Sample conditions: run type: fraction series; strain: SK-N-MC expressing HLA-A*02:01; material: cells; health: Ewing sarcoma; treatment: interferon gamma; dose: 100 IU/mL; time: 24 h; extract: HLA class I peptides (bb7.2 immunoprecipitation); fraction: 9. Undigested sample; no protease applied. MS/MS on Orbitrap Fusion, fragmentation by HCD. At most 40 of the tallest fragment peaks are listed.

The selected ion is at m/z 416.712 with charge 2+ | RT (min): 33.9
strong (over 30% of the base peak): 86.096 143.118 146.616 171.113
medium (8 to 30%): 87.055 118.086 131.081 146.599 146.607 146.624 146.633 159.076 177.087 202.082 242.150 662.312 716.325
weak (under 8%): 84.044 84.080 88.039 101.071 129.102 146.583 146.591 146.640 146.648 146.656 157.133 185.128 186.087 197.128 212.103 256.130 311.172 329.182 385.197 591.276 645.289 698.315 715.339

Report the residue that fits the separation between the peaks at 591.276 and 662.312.
The step is 71.036; alanine (A) has residue mass 71.037 and matches it.

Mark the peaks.
118.086 y1
591.276 y6
662.312 y7
171.113 b2
242.150 b3
329.182 b4
715.339 b8
645.289 y7-NH3
311.172 b4-H2O
698.315 b8-NH3
143.118 a2
131.081 int(AS-CO)
157.133 int(LA-CO)
159.076 int(AS)
185.128 int(LA)
186.087 int(AN)
202.082 int(NS)
86.096 imm(L/I)
87.055 imm(N)

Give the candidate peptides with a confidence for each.
GLASANSNV
Reliability: 0.99

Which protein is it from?
Ral GTPase-activating protein subunit alpha-1 (RALGAPA1, Q6GYQ0), residues 1587 to 1595.